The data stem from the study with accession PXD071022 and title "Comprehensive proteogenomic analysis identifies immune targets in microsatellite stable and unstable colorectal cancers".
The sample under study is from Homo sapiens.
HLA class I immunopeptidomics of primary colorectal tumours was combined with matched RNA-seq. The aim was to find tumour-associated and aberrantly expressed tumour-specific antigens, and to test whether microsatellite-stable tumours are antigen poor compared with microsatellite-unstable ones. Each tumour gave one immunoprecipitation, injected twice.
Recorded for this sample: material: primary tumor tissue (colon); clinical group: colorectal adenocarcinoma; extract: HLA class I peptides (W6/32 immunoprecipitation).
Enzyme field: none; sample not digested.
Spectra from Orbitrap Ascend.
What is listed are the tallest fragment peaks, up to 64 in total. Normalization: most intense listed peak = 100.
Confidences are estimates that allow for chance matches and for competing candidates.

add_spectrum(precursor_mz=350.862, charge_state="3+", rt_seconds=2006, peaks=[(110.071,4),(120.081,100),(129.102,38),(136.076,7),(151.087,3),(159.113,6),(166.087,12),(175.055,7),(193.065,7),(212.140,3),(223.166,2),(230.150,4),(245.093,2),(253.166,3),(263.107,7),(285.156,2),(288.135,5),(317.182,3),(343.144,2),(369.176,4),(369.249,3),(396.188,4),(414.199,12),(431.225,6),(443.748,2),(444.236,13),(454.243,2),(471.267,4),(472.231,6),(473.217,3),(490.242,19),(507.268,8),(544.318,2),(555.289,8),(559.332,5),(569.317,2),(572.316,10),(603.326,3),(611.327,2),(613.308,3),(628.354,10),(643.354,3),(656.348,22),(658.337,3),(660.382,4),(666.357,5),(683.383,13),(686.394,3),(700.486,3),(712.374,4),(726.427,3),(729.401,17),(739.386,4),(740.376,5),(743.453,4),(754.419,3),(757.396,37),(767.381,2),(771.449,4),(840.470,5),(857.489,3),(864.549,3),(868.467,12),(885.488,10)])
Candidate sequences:
1. KTSNIRANF	very high, 99%
Modified residues: none
Monoisotopic mass: 1049.5618 Da
Explained intensity: 42%
Backbone bonds with an ion: 6 of 8
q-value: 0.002
Stretches of unproven order: K1-T2, R6-A7
Peaks accounted for: 120.08 immonium F, 166.09 y1, 212.14 b2-H2O, 230.15 b2, 317.18 b3, 414.20 b4-NH3, 431.23 b4, 471.27 internal-SNIR, 490.24 y4-NH3, 507.27 y4, 603.33 y5-NH3, 683.38 b6-NH3, 743.45 a7, 754.42 b7-NH3, 771.45 b7, 868.47 b8-NH3, 885.49 b8